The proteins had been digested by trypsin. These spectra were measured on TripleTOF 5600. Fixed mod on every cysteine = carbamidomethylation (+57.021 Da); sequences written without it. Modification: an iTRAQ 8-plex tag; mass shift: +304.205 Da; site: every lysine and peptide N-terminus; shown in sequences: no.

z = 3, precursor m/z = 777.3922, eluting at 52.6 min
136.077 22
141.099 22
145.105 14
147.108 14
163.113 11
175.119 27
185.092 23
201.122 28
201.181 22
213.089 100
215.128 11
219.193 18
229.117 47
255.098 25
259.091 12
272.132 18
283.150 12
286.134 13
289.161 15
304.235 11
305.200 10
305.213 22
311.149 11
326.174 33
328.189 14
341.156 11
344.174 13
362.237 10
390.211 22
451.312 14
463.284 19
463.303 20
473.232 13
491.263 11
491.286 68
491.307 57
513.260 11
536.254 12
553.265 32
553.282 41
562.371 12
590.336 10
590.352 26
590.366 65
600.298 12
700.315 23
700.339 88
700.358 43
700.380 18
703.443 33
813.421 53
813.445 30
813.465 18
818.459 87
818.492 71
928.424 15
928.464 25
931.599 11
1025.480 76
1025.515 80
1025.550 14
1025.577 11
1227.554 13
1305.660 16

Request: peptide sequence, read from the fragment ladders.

For the precursor at m/z 777.3922 in charge state 3+, the neutral mass is 2329.155 Da.

The y ladder begins at 19.018 (water plus a proton) and is read from the C-terminus:
y1 175.119: +156.101 = R
y2 289.161: +114.042 = N
y3 390.211: +101.050 = T
y4 553.265: +163.054 = Y
y5 700.339: +147.074 = F
y6 813.421: +113.082 = L/I
y7 928.464: +115.043 = D
y8 1025.515: +97.051 = P
Last y ion to MH+: 1304.65 = a gap, not read here

b series, N-terminal end first, starting from the mass of a proton (1.007):
b1 491.286: +490.279 = W with the terminal +304.21
b2 590.366: +99.080 = V
b3 703.443: +113.077 = L/I
b4 818.459: +115.016 = D
b(n) 1305.660: +487.201 = a gap, not read here

Result: WVLD[487.201]PDLFYTNR, incomplete where a mass is shown. Read L as L or I.

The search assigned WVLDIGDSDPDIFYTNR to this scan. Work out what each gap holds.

Gap 487.201 -> IGDSD (487.191)
Total: 2329.153 Da calculated, 2329.155 Da from the precursor.

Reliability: almost certain, 99%
Fragment annotation: imm Y (136.077) | y(1) (175.119) | internal LD-CO (201.122) | internal LD (229.117) | y(2)-NH3 (272.132) | y(2) (289.161) | cleaved tag (305.213) | internal VLD (328.189) | y(3) (390.211) | a(1) (463.303) | b(1) (491.286) | y(8)++ (513.260) | y(4)-NH3 (536.254) | y(4) (553.265) | a(2) (562.371) | b(2) (590.366) | y(12)++ (700.315) | y(5) (700.339) | b(3) (703.443) | y(6) (813.421) | b(4) (818.459) | y(7) (928.464) | y(8) (1025.515) | y(10) (1227.554) | b(9) (1305.660)